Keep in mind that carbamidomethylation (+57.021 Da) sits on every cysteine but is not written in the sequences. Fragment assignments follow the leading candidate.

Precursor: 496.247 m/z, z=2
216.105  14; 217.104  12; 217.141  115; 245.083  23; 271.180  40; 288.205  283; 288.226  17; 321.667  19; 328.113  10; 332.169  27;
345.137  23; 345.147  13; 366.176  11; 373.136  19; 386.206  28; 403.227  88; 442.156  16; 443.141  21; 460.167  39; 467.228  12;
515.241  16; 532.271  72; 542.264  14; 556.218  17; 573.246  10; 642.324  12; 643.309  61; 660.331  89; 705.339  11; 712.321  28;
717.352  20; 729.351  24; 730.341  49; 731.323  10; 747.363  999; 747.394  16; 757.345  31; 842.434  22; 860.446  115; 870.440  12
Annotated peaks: 217.141: a2+, 271.180: y2-NH3+, 288.205: y2+, 321.667: y5-H2O++, 332.169: b3+, 373.136: int. QED, 386.206: y3-NH3+, 403.227: y3+, 460.167: int. SQED, 515.241: y4-NH3+, 532.271: y4+, 642.324: y5-H2O+, 643.309: y5-NH3+, 660.331: y5+, 729.351: y6-H2O+, 730.341: y6-NH3+, 747.363: y6+, 842.434: y7-H2O+, 860.446: y7+
Shortlist:
1) MISQEDIR - 0.99
Formula: C40H70N12O15S | Calculated mass: 990.4804 Da | Matched intensity: 86% | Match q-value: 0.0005 | Order not fixed by the main ion series: I7-R8

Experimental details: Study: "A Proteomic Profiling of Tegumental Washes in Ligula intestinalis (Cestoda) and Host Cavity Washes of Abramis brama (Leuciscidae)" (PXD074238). Conditions of this sample: extract: PBS wash with protease inhibitors. Proteins were cut into peptides with trypsin. The mass spectrometer was timsTOF Pro.